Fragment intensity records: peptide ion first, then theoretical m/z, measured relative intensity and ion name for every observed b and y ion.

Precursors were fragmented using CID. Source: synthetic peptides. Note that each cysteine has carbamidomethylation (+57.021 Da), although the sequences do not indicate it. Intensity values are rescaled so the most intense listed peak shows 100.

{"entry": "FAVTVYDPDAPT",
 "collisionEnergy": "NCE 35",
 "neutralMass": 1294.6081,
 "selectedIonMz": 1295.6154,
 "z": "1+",
 "peakList": [[500.235,16,"y5"],[518.297,4,"b5"],[615.262,11,"y6"],[681.361,3,"b6"],[778.325,17,"y7"],[796.388,22,"b7"],[877.394,2,"y8"],[978.441,7,"y9"],[1008.467,8,"b9"],[1077.510,2,"y10"],[1079.504,100,"b10"],[1176.557,8,"b11"]]}

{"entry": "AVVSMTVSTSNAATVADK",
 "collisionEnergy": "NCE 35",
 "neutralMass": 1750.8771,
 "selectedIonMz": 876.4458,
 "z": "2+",
 "peakList": [[262.140,3,"y2"],[333.177,25,"y3"],[357.213,1,"b4"],[432.245,10,"y4"],[488.254,2,"b5"],[533.293,21,"y5"],[589.301,8,"b6"],[604.330,14,"y6"],[675.367,9,"y7"],[688.370,14,"b7"],[741.859,5,"y15(2+)"],[775.402,5,"b8"],[789.410,28,"y8"],[791.393,6,"y16(2+)"],[840.927,22,"y17(2+)"],[963.482,2,"b10"],[977.490,29,"y10"],[1064.522,100,"y11"],[1077.525,3,"b11"],[1148.562,12,"b12"],[1163.590,21,"y12"],[1219.599,13,"b13"],[1264.638,22,"y13"],[1320.646,9,"b14"],[1395.678,3,"y14"],[1419.715,16,"b15"],[1482.710,5,"y15"],[1490.752,7,"b16"],[1605.779,3,"b17"]]}

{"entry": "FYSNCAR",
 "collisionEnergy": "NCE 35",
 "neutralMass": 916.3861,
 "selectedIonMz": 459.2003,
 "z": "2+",
 "peakList": [[175.119,1,"y1"],[246.156,1,"y2"],[311.139,31,"b2"],[385.666,3,"y6(2+)"],[398.171,4,"b3"],[406.187,3,"y3"],[520.230,7,"y4"],[607.262,100,"y5"],[743.282,1,"b6"],[770.325,5,"y6"]]}

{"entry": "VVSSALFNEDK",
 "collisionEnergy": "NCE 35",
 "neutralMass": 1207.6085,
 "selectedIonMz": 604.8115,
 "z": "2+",
 "peakList": [[199.144,14,"b2"],[262.140,3,"y2"],[286.176,3,"b3"],[326.650,2,"y5(2+)"],[373.208,2,"b4"],[391.182,3,"y3"],[444.245,11,"b5"],[505.225,23,"y4"],[555.277,2,"y10(2+)"],[557.329,14,"b6"],[652.294,27,"y5"],[704.398,7,"b7"],[765.378,33,"y6"],[818.441,2,"b8"],[836.415,10,"y7"],[923.447,10,"y8"],[947.483,4,"b9"],[1010.479,100,"y9"],[1062.510,3,"b10"],[1109.547,1,"y10"]]}

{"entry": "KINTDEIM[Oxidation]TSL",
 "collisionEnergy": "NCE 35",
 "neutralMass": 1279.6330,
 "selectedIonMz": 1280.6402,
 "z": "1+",
 "peakList": [[457.277,2,"b4"],[467.217,2,"y4"],[572.304,37,"b5"],[580.301,2,"y5"],[701.346,25,"b6"],[814.430,100,"b7"],[824.371,1,"y7"],[925.418,4,"y8"],[961.466,33,"b8"],[1039.461,8,"y9"],[1062.514,47,"b9"],[1149.546,63,"b10"],[1152.545,6,"y10"]]}

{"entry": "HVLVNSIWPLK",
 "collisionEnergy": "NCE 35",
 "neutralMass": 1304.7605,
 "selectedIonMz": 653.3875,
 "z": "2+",
 "peakList": [[237.135,21,"b2"],[260.197,4,"y2"],[350.219,6,"b3"],[357.250,17,"y3"],[372.226,5,"y6(2+)"],[429.248,7,"y7(2+)"],[449.287,6,"b4"],[475.266,3,"b8(2+)"],[478.782,2,"y8(2+)"],[543.329,16,"y4"],[563.330,6,"b5"],[580.335,5,"b10(2+)"],[584.858,17,"y10(2+)"],[743.445,6,"y6"],[763.446,11,"b7"],[857.488,22,"y7"],[949.525,26,"b8"],[956.556,24,"y8"],[1046.578,3,"b9"],[1069.641,100,"y9"],[1159.662,11,"b10"],[1168.709,18,"y10"]]}

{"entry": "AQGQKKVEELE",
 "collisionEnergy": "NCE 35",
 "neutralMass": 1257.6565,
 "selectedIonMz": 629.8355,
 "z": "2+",
 "peakList": [[200.103,13,"b2"],[257.124,6,"b3"],[261.145,16,"y2"],[370.724,4,"b7(2+)"],[385.183,9,"b4"],[390.187,3,"y3"],[435.246,7,"b8(2+)"],[499.767,26,"b9(2+)"],[501.777,5,"y8(2+)"],[513.278,8,"b5"],[519.230,7,"y4"],[530.288,64,"y9(2+)"],[556.309,100,"b10(2+)"],[594.317,19,"y10(2+)"],[618.298,6,"y5"],[641.373,9,"b6"],[740.441,26,"b7"],[746.393,23,"y6"],[869.484,36,"b8"],[874.488,20,"y7"],[998.527,33,"b9"],[1002.547,4,"y8"],[1059.568,46,"y9"],[1111.611,5,"b10"]]}

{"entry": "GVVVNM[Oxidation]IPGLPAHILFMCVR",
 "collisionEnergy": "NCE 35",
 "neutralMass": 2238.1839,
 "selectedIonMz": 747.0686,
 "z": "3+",
 "peakList": [[256.166,8,"b3"],[355.234,4,"b4"],[356.667,1,"y5(2+)"],[434.218,2,"y3"],[469.277,2,"b5"],[538.281,7,"y8(2+)"],[565.258,4,"y4"],[573.799,7,"y9(2+)"],[616.312,6,"b6"],[622.326,29,"y10(2+)"],[651.355,3,"b13(2+)"],[678.868,5,"y11(2+)"],[707.378,9,"y12(2+)"],[712.327,29,"y5"],[729.396,30,"b7"],[755.905,100,"y13(2+)"],[764.439,2,"b15(2+)"],[812.447,34,"y14(2+)"],[825.411,11,"y6"],[826.449,7,"b8"],[837.974,3,"b16(2+)"],[883.471,2,"b9"],[885.964,28,"y15(2+)"],[903.494,1,"b17(2+)"],[938.495,6,"y7"],[942.986,84,"y16(2+)"],[983.509,3,"b18(2+)"],[992.520,40,"y17(2+)"],[996.555,11,"b10"],[1042.054,9,"y18(2+)"],[1075.554,2,"y8"],[1243.644,4,"y10"]]}

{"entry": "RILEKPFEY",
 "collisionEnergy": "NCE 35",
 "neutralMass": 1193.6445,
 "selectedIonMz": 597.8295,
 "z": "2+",
 "peakList": [[182.081,2,"y1"],[270.192,5,"b2"],[311.124,3,"y2"],[369.237,7,"b6(2+)"],[383.277,18,"b3"],[442.771,18,"b7(2+)"],[458.192,4,"y3"],[507.293,52,"b8(2+)"],[512.319,63,"b4"],[555.245,30,"y4"],[640.414,100,"b5"],[683.340,10,"y5"],[737.467,4,"b6"],[812.383,2,"y6"],[884.535,25,"b7"],[925.467,2,"y7"],[1013.578,3,"b8"],[1038.551,3,"y8"]]}

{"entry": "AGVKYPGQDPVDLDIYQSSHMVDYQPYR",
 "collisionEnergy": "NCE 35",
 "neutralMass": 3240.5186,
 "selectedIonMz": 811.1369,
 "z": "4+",
 "peakList": [[356.229,2,"b4"],[363.682,1,"y5(2+)"],[401.216,4,"b8(2+)"],[435.235,18,"y3"],[458.730,11,"b9(2+)"],[507.256,5,"b10(2+)"],[519.293,10,"b5"],[556.790,14,"b11(2+)"],[558.584,2,"y13(3+)"],[563.294,8,"y4"],[596.279,2,"y14(3+)"],[604.779,12,"y9(2+)"],[614.304,14,"b12(2+)"],[616.345,2,"b6"],[634.621,2,"y15(3+)"],[648.296,6,"y10(2+)"],[670.846,15,"b13(2+)"],[672.316,9,"y16(3+)"],[673.367,7,"b7"],[691.812,12,"y11(2+)"],[710.658,2,"y17(3+)"],[724.352,16,"b20(3+)"],[726.357,16,"y5"],[728.359,17,"b14(2+)"],[743.681,9,"y18(3+)"],[755.841,7,"y12(2+)"],[768.032,5,"b21(3+)"],[776.032,100,"y19(3+)"],[784.901,17,"b15(2+)"],[801.425,18,"b8"],[837.372,33,"y13(2+)"],[839.397,20,"b23(3+)"],[841.384,26,"y6"],[857.060,4,"y21(3+)"],[866.433,7,"b16(2+)"],[876.067,1,"y22(3+)"],[893.914,26,"y14(2+)"],[908.418,15,"y23(3+)"],[916.452,39,"b9"],[930.462,11,"b17(2+)"],[936.438,17,"b25(3+)"],[940.452,6,"y7"],[951.428,59,"y15(2+)"],[962.773,12,"y24(3+)"],[968.788,7,"b26(3+)"],[973.978,5,"b18(2+)"],[1005.471,10,"y25(3+)"],[1007.970,28,"y16(2+)"],[1013.505,4,"b10"],[1017.494,8,"b19(2+)"],[1023.143,6,"b27(3+)"],[1038.494,6,"y26(3+)"],[1057.501,8,"y27(3+)"],[1065.484,76,"y17(2+)"],[1071.493,3,"y8"],[1086.024,9,"b20(2+)"],[1112.573,4,"b11"],[1115.018,15,"y18(2+)"],[1151.544,15,"b21(2+)"],[1163.544,48,"y19(2+)"],[1201.078,13,"b22(2+)"],[1221.057,15,"y20(2+)"],[1227.600,2,"b12"],[1258.592,11,"b23(2+)"],[1340.684,3,"b13"],[1404.153,3,"b25(2+)"]]}

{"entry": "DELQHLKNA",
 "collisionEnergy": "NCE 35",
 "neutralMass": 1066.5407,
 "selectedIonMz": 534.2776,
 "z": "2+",
 "peakList": [[204.098,21,"y2"],[245.077,36,"b2"],[291.672,2,"y5(2+)"],[312.143,2,"b5(2+)"],[332.193,26,"y3"],[355.701,2,"y6(2+)"],[358.161,17,"b3"],[412.243,27,"y7(2+)"],[432.732,21,"b7(2+)"],[445.277,30,"y4"],[476.764,84,"y8(2+)"],[486.219,12,"b4"],[489.754,100,"b8(2+)"],[582.336,42,"y5"],[623.278,32,"b5"],[710.394,17,"y6"],[736.362,67,"b6"],[823.478,14,"y7"],[864.457,65,"b7"]]}

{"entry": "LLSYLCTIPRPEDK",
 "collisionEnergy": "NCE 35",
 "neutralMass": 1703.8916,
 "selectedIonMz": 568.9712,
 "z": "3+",
 "peakList": [[227.175,7,"b2"],[262.140,2,"y2"],[478.264,1,"y8(2+)"],[488.235,17,"y4"],[558.279,4,"y9(2+)"],[614.821,8,"y10(2+)"],[696.353,7,"y11(2+)"],[722.387,2,"b12(2+)"],[739.869,100,"y12(2+)"],[741.389,26,"y6"],[796.411,4,"y13(2+)"]]}

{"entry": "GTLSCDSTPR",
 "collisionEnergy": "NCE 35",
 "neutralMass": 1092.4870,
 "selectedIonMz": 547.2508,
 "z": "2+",
 "peakList": [[175.119,4,"y1"],[272.160,46,"b3"],[359.193,18,"b4"],[368.158,3,"y6(2+)"],[373.219,27,"y3"],[411.674,7,"y7(2+)"],[460.251,22,"y4"],[468.216,78,"y8(2+)"],[519.223,18,"b5"],[575.278,46,"y5"],[634.250,12,"b6"],[721.282,10,"b7"],[735.309,60,"y6"],[822.330,100,"b8"],[919.383,2,"b9"],[935.425,12,"y8"]]}